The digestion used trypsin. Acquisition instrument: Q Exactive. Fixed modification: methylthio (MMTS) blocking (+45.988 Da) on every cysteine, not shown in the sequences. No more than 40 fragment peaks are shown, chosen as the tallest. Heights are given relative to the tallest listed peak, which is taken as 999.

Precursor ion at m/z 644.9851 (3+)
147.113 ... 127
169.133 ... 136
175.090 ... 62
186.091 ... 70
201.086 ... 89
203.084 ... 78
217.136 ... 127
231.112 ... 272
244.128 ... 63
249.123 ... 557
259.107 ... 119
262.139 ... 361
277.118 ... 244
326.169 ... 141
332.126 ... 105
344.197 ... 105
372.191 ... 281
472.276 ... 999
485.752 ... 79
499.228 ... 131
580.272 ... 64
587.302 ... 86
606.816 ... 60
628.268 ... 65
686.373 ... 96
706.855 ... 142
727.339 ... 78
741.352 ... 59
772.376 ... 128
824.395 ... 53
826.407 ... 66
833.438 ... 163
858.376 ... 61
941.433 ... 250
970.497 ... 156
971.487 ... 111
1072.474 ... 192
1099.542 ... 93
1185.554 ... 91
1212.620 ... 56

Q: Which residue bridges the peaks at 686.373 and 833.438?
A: Delta = 147.065; match: phenylalanine (F) (residue mass 147.068).

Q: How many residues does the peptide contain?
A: 16 residues in total.

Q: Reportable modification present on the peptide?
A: Negative.

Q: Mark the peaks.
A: y1 (147.113); internal MA-CO (175.090); internal AE (201.086); internal MA (203.084); y2-H2O (244.128); a2 (249.123); b2-H2O (259.107); y2 (262.139); b2 (277.118); internal DPL (326.169); internal MAE (332.126); b3-H2O (372.191); y4 (472.276); y8++ (485.752); internal HFVD (499.228); y5 (587.302); y10++ (606.816); y6 (686.373); y12++ (706.855); y13++ (772.376); y7 (833.438); y8 (970.497); y9 (1099.542); y10 (1212.620)

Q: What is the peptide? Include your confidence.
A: EFLMAEIEHFVDPLDK (0.99)

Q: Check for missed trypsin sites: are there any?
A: Count: 0.

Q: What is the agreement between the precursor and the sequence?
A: The error is -0.2 ppm relative to the theoretical m/z of 644.9852.

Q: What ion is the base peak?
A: That's y4 at m/z 472.276, in other words the last 4 residues (PLDK), charge 1+.

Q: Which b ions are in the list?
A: b2.